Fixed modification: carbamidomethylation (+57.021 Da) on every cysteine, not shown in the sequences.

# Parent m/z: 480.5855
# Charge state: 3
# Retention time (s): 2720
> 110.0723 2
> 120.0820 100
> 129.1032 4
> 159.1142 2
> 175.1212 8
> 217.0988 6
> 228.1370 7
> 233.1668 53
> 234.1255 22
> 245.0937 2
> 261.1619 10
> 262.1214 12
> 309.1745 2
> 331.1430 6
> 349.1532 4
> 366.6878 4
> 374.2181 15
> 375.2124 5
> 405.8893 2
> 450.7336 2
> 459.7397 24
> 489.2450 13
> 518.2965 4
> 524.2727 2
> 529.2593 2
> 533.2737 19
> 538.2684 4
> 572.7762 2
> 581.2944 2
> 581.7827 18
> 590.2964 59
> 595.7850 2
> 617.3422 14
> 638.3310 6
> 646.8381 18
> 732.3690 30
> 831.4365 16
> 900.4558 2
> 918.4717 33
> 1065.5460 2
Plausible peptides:
#1 FLNFSVDKDAQR (confidence 0.99)
Elemental formula: C64H98N18O20
Calculated mass: 1438.7205 Da
Error: +9.8 ppm
Explained intensity: 93%
Source protein: Annexin A9 (ANXA9, O76027)
Organism: Homo sapiens
Measured neutral mass: 1438.735 Da
Peaks accounted for: [(175.12, "y1"), (374.22, "y3"), (489.25, "y4"), (617.34, "y5"), (309.17, "y5++"), (732.37, "y6"), (366.69, "y6++"), (831.44, "y7"), (918.47, "y8"), (459.74, "y8++"), (1065.55, "y9"), (533.27, "y9++"), (590.30, "y10++"), (646.84, "y11++"), (261.16, "b2"), (900.46, "y8-H2O"), (450.73, "y8-H2O++"), (524.27, "y9-H2O++"), (581.29, "y10-H2O++"), (581.78, "y10-NH3++"), (638.33, "y11-NH3++"), (233.17, "a2"), (228.14, "internal-LN"), (234.13, "internal-NF-CO"), (262.12, "internal-NF"), (331.14, "internal-NFS-H2O"), (349.15, "internal-NFS"), (120.08, "immonium F")]

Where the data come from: The sample is from Homo sapiens. The technique used to fragment the peptides was HCD.